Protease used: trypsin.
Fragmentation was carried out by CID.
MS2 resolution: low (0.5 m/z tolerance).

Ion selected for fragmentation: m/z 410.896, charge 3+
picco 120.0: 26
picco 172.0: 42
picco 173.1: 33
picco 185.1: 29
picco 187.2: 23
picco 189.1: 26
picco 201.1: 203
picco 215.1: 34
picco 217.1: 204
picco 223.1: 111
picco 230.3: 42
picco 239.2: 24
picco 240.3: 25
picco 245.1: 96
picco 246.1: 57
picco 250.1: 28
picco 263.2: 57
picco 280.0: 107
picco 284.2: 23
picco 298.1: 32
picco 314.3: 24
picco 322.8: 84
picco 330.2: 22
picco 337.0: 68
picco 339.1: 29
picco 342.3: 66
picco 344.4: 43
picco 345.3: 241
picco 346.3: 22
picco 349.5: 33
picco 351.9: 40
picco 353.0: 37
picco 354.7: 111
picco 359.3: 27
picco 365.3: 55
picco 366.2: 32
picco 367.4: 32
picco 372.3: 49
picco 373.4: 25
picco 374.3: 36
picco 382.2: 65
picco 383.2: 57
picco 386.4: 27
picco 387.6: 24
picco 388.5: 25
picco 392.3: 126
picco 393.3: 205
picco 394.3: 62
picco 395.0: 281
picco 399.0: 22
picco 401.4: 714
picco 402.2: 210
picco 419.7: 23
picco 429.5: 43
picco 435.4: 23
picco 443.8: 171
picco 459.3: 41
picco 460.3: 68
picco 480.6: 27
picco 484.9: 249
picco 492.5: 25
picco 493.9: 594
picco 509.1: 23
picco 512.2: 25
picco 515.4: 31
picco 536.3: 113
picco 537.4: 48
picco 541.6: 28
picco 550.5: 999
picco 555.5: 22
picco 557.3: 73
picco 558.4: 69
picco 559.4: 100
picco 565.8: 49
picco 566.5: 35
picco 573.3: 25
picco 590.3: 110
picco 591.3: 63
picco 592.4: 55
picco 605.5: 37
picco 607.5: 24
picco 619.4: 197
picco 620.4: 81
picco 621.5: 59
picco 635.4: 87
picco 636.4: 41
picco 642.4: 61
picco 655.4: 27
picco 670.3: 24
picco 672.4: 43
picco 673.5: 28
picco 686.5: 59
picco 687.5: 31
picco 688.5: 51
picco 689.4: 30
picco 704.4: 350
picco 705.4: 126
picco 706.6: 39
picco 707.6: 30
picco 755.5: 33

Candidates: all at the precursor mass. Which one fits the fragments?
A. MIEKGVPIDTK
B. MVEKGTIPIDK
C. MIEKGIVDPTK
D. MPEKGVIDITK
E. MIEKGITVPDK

The peptide is MIEKGIVDPTK (C).

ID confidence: 99%
Peak assignments:
ion	m/z
a2	217.1
b2	245.1
y5²⁺ or b5²⁺	280.0
y3	345.3
b3	374.3
b8²⁺	443.8
y4	460.3
y9-H2O²⁺	484.9
y9²⁺	493.9
y10²⁺	550.5
y5 or b5	559.4